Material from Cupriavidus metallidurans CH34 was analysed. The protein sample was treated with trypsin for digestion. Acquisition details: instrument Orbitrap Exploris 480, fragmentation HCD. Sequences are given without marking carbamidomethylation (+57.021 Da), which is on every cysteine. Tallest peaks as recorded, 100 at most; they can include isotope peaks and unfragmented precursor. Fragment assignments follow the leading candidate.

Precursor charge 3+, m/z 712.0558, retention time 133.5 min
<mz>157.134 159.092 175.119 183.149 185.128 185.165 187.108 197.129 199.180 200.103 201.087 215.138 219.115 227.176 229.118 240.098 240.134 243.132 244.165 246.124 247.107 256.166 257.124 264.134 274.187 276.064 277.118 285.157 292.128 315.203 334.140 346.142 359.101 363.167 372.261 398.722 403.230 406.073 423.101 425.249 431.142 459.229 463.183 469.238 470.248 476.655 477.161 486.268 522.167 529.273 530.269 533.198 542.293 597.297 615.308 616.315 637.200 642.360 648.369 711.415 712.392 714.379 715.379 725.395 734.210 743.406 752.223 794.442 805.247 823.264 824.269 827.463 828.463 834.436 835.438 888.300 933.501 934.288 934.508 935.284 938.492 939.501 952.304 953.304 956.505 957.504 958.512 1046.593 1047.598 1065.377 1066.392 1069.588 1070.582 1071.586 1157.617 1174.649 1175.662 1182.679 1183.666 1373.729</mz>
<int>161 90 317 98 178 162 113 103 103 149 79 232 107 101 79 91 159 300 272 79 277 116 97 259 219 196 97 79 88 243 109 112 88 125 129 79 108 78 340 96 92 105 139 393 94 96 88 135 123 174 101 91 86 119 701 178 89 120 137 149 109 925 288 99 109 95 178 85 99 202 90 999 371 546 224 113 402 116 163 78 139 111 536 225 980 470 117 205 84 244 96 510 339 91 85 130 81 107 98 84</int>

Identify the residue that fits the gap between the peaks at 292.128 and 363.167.
The spacing of 71.039 matches alanine (A), whose residue mass is 71.037.

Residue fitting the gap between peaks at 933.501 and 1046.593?
Delta = 113.092; match: leucine or isoleucine (L/I) (residue mass 113.084).

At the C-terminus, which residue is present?
It is lysine (K).

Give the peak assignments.
y2 (244.17); int. ALA (256.17); a2 (264.13); b2 (292.13); int. GEF (334.14); b3-NH3 (346.14); b3 (363.17); y3 (372.26); b4-NH3 (459.23); int. GEFE (463.18); b5-H2O (529.27); b5-NH3 (530.27); b6-H2O (642.36); y5 (648.37); b7-H2O (743.41); y14++ (794.44); y7 (834.44); y7 iso1 (835.44); y8 (933.50); y8 iso1 (934.51); y9 (1046.59); y9 iso1 (1047.60); y10-NH3 (1157.62); y10 (1174.65); y10 iso1 (1175.66); y12 (1373.73)

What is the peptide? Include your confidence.
QYALALTAQQLVGEFEKPK
Est. probability: 99%

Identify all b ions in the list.
b2 and b3.

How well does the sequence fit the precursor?
Calculated m/z: 712.0563; error: -0.7 ppm.

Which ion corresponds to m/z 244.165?
It is y2 at m/z 244.165: the last 2 residues (PK), charge 1+.

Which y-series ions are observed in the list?
y2, y3, y5, y7, y8, y9, y10, y12 and y14.